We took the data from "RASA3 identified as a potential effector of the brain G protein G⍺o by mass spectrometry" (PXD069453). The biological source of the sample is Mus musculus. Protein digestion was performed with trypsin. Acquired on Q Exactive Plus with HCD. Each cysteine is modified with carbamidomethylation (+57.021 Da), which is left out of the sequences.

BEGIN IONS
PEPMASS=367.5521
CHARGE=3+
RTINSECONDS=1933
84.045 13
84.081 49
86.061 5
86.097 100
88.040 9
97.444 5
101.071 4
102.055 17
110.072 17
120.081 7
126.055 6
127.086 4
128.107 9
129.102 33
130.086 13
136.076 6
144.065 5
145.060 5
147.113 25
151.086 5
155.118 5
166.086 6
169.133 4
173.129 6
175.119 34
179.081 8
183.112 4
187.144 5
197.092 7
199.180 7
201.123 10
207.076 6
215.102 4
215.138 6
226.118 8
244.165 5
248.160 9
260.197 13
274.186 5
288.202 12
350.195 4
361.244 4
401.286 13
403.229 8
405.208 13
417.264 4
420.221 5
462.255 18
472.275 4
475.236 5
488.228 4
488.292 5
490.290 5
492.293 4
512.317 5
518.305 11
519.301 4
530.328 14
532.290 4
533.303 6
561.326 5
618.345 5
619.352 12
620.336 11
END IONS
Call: KKNEAELLR
Confidence: very high
Modified residues: none
Calculated mass: 1099.6350 Da
Precursor mass error: -0.4 ppm
Intensity explained: 43%
Cleavages seen: 5 of 8
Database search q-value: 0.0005
Protein: Leucine zipper putative tumor suppressor 1 (Lzts1, P60853)
Protein positions: 455-463
Taxon: Mus musculus
Precursor neutral mass: 1099.634 Da
Peak identities: y1+ +R 175.119; y2+ +L 288.202; y3+ +L 401.286; y4+ +E 530.328; b2++ +KK 129.102; y4-H2O+ 512.317; imm(E-H2O) 84.045; imm(K-NH3) 84.081; imm(L/I) 86.097; imm(E) 102.055